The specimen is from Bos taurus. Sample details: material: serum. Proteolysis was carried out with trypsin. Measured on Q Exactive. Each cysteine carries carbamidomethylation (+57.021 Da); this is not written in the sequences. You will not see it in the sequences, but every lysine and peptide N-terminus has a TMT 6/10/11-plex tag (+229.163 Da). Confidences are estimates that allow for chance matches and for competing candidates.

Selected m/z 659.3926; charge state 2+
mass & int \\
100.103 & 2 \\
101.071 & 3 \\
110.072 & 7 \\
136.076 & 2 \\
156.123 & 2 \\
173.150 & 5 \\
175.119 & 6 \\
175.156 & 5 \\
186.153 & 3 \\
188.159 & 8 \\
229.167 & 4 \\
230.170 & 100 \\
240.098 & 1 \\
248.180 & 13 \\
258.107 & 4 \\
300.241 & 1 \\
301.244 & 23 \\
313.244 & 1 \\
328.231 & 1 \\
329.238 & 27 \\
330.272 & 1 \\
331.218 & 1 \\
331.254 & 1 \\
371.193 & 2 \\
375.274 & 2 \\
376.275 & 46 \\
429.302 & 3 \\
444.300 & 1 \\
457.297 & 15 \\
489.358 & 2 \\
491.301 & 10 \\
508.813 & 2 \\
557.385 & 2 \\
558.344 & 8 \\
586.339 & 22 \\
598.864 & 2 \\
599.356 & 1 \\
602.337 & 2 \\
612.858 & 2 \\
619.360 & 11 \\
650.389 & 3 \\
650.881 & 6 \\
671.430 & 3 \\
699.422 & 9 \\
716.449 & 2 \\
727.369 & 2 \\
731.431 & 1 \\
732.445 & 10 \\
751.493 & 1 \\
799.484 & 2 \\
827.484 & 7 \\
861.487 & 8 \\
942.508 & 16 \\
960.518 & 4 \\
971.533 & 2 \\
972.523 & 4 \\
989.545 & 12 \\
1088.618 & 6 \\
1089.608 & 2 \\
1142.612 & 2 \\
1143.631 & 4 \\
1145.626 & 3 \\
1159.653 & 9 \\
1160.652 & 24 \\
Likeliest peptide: VQELQDK [0.99]
Formula: C52[13C]8H102N12[15N]2O18; Error: +0.1 ppm; Matched intensity: 72%; Bonds covered: 6 of 6; Protein match: Apolipoprotein A-I (APOA1, P15497); Species: Bos taurus; Neutral mass: 1316.771 Da; Residues whose order the peaks leave open: none
What each peak is:
ion	m/z
y1	376.275
y2	491.301
y3	619.360
y4	732.445
y5	861.487
y6	989.545
b1	329.238
b2	457.297
b3	586.339
b4	699.422
b5	827.484
b6	942.508
y3-NH3	602.337
y6-H2O	971.533
y6-NH3	972.523
a1	301.244
a2	429.302
a3	558.344
a4	671.430
a5	799.484
parent-H2O^2	650.389
parent-NH3^2	650.881
int QE-H2O	240.098
int QE	258.107
int QEL	371.193
imm Q	101.071
cleaved tag	230.170